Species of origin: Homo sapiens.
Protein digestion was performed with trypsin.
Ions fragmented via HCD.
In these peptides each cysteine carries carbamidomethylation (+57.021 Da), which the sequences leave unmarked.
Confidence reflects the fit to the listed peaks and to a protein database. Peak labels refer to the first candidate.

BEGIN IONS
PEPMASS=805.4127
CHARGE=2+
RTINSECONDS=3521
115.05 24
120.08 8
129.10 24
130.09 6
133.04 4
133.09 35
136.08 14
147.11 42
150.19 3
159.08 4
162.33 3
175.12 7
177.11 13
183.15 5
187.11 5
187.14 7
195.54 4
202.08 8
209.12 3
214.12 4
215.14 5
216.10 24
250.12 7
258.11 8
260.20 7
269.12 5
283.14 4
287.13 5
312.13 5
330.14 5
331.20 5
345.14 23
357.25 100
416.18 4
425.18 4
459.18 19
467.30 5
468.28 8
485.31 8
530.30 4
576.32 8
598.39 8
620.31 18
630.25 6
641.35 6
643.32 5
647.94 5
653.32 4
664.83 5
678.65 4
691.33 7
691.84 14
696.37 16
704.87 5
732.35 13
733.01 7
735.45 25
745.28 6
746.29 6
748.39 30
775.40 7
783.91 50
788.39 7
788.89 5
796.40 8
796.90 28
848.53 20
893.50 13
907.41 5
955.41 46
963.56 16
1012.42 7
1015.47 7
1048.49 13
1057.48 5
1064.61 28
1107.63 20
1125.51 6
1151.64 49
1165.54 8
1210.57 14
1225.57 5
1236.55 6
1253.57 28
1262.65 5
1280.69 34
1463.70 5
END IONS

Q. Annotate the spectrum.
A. 115.05 b1, 129.10 y1-H2O, 130.09 y1-NH3, 147.11 y1, 202.08 b2, 216.10 SQ internal, 258.11 QE internal, 260.20 y2, 312.13 b3-H2O, 330.14 b3, 345.14 SQE internal, 357.25 y3, 459.18 b4, 467.30 y4-H2O, 468.28 y4-NH3, 485.31 y4, 576.32 y10(2+), 598.39 y5, 696.37 y12-NH3(2+), 704.87 y12(2+), 732.35 b13(2+), 735.45 y6, 748.39 y13(2+), 796.40 precursor-H2O(2+), 796.90 precursor-NH3(2+), 848.53 y7, 963.56 y8, 1012.42 b9, 1064.61 y9, 1125.51 b10, 1151.64 y10, 1236.55 b11-NH3, 1253.57 b11, 1280.69 y11, 1463.70 b13

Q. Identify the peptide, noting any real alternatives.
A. (carb)-ASQESTDIHLQPLK, 0.99

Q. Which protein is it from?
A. Zinc finger protein 397 (ZNF397, Q8NF99), residues 158 to 171.

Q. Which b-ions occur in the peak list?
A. b1, b2, b3, b4, b9, b10, b11 and b13.